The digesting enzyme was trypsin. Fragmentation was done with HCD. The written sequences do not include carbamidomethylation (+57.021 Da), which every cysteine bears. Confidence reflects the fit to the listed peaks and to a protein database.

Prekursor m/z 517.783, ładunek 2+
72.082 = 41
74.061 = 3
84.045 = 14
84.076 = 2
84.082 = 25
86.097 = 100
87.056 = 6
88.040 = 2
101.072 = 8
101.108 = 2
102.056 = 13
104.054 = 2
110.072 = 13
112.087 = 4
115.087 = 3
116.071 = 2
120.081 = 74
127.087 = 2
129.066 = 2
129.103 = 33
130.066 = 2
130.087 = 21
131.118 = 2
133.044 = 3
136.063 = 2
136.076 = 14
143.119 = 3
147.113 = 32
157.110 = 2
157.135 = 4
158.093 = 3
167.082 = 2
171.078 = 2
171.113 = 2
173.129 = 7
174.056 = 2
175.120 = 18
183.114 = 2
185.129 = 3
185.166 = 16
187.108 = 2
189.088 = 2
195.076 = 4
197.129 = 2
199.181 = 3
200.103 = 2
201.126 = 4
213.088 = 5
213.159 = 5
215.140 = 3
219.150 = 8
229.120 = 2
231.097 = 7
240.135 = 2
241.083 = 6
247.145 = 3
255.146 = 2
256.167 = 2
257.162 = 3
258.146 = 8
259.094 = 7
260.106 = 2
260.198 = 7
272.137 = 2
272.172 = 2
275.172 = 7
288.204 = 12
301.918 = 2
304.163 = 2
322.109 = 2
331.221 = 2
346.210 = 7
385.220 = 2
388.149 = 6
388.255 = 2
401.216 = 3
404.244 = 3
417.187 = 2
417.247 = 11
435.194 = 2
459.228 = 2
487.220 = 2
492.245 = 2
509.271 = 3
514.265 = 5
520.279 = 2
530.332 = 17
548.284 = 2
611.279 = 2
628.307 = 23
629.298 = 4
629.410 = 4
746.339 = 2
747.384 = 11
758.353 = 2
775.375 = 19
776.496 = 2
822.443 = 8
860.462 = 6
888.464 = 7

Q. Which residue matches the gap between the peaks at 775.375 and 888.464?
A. Observed difference: 113.089. Matching residue: leucine or isoleucine (L/I). Residue mass: 113.084.

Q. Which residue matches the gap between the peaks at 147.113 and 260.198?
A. Gap 113.085: leucine or isoleucine (L/I), residue mass 113.084.

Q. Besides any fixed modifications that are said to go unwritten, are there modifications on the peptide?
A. The answer is no.

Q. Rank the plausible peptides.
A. RDLENFLK
Probability: 85%
Other contenders: EEFVLAAQK, probability 10%
The fragments do not clearly separate these candidates.

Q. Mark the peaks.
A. {"84.045": "E-H2O immonium", "84.082": "K-NH3 immonium", "86.097": "L/I immonium", "87.056": "N immonium", "88.040": "D immonium", "101.108": "K immonium", "102.056": "E immonium", "112.087": "R-NH3 immonium", "120.081": "F immonium", "129.103": "y1-H2O", "130.087": "y1-NH3", "147.113": "y1", "260.198": "y2", "272.137": "b2", "385.220": "b3", "509.271": "precursor-NH3++", "514.265": "b4", "611.279": "b5-NH3", "628.307": "b5", "747.384": "a6", "758.353": "b6-NH3", "775.375": "b6", "860.462": "y7-H2O", "888.464": "b7"}

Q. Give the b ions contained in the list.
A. b2, b3, b4, b5, b6 and b7.

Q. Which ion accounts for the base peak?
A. The signal at m/z 86.097 corresponds to L/I immonium, namely the immonium ion of leucine or isoleucine.